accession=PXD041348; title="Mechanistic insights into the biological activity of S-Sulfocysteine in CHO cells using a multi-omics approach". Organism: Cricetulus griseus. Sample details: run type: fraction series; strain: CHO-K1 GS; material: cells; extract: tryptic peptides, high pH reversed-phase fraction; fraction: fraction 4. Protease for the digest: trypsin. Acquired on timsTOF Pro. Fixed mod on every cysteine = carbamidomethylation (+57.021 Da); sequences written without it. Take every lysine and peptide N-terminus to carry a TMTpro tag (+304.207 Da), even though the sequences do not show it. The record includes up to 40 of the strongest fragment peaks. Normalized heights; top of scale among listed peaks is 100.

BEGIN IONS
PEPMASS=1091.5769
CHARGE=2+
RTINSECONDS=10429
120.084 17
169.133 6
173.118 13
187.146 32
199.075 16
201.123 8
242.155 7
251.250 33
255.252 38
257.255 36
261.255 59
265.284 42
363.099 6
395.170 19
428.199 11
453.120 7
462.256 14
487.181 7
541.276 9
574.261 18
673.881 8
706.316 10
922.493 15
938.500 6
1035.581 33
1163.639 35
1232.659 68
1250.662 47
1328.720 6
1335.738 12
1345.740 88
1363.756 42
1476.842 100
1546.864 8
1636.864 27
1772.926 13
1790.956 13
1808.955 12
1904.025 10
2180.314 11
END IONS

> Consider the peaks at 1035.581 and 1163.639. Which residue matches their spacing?
The peaks are 128.058 apart, matching glutamine (Q) with residue mass 128.059.

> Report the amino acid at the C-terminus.
Residue: asparagine (N).

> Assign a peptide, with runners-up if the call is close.
1) IQFNDLQSLLCATLQN: 0.99

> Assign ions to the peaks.
201.123 is internal SL, 706.316 is y6, 922.493 is b5, 1035.581 is b6, 1163.639 is b7, 1232.659 is b8-H2O, 1250.662 is b8, 1345.740 is b9-H2O, 1363.756 is b9, 1476.842 is b10, 1636.864 is b11, 1790.956 is b13-H2O, 1808.955 is b13, 1904.025 is b14-H2O

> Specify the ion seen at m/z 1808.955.
m/z 1808.955 represents b13, namely the first 13 residues (IQFNDLQSLLCAT), charge 1+.

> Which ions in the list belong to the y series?
y6.

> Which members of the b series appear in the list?
b5, b6, b7, b8, b9, b10, b11 and b13.